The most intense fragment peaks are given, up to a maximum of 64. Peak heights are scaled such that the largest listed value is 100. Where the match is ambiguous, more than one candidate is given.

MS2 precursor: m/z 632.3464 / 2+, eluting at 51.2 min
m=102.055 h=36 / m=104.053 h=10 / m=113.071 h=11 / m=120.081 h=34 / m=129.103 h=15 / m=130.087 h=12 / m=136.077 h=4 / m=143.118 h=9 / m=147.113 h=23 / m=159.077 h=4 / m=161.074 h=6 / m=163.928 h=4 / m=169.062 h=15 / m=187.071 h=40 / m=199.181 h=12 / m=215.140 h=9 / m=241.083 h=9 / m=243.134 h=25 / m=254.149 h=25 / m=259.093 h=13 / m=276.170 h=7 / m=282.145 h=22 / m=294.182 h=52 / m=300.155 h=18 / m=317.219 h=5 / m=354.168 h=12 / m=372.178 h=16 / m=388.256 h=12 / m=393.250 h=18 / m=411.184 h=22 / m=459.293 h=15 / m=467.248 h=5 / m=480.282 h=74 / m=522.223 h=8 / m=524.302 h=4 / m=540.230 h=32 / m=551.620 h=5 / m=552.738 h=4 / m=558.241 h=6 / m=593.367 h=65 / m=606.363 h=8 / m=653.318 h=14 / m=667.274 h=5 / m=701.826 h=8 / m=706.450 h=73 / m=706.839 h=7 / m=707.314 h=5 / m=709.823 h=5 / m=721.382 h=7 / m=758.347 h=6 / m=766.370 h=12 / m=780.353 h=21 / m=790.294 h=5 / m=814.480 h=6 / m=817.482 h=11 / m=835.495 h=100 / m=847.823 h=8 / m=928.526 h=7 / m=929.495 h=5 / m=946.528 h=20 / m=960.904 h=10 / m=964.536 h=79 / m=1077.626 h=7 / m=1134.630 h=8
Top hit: EGLEELLSVFK, probability 99%
Molecular formula: C58H94N12O19
Calculated mass: 1262.6758 Da
Matched intensity: 77%
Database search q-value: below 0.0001
Taxon: Cellulophaga lytica
Peak assignments: a1 (102.055) | immonium F (120.081) | y1-H2O (129.103) | y1-NH3 (130.087) | y1 (147.113) | a2 (159.077) | b2-H2O (169.062) | b2 (187.071) | internal LE-CO (215.140) | internal EE-H2O (241.083) | internal LE (243.134) | internal EE (259.093) | y2-H2O (276.170) | b3-H2O (282.145) | y2 (294.182) | b3 (300.155) | internal LEE-H2O (354.168) | internal LEE (372.178) | y3 (393.250) | b4-H2O (411.184) | y4 (480.282) | b5-H2O (540.230) | b5 (558.241) | y5 (593.367) | b6-H2O (653.318) | y6 (706.450) | y7-H2O (817.482) | y7 (835.495) | y8-H2O (946.528) | y8 (964.536) | y9 (1077.626)

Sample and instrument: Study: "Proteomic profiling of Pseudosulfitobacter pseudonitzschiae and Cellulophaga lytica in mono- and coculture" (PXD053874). Species listed for the study: Cellulophaga lytica and Pseudosulfitobacter pseudonitzschiae. Recorded for this sample: material: cells from agar colonies; medium: RMAR agar (1.2% agar). Enzyme used for proteolysis: trypsin. Instrument: Orbitrap Exploris 480; fragmentation: HCD.